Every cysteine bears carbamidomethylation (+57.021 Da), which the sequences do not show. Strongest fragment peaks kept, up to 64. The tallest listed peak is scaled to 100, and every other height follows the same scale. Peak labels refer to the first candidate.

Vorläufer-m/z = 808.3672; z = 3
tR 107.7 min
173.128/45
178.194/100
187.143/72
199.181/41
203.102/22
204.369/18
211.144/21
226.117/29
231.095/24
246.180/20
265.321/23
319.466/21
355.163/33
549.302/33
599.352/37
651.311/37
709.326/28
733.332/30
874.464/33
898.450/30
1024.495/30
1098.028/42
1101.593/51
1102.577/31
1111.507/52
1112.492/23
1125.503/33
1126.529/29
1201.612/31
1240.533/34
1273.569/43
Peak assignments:
651.311: y_5
1024.495: y_8
1111.507: y_9
1240.533: y_10
733.332: y_12²⁺
231.095: b_2
203.102: a_2
355.163: internal PQE
Top hit: TEEAEGILDPQESEMLNFNEK (confidence 90%)
PTMs: none
Formula: C102H159N25O41S
Precursor mass error: -2.0 ppm
Matched intensity: 24%
Backbone bonds with an ion: 6 of 20
Organism: Homo sapiens
Neutral mass: 2422.080 Da
Stretches of unproven order: T1-E2, E3-D9, P10-Q11, E14-L16, N17-K21

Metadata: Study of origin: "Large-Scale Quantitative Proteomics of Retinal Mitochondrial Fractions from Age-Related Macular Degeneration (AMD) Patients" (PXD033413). The biological material was derived from Homo sapiens. Recorded for this sample: material: retinal pigment epithelium, organelle-enriched fraction; clinical group: early AMD (Minnesota Grading System stage 2). The proteins underwent trypsin digestion. The mass spectrometer used for acquisition was Orbitrap Fusion Lumos.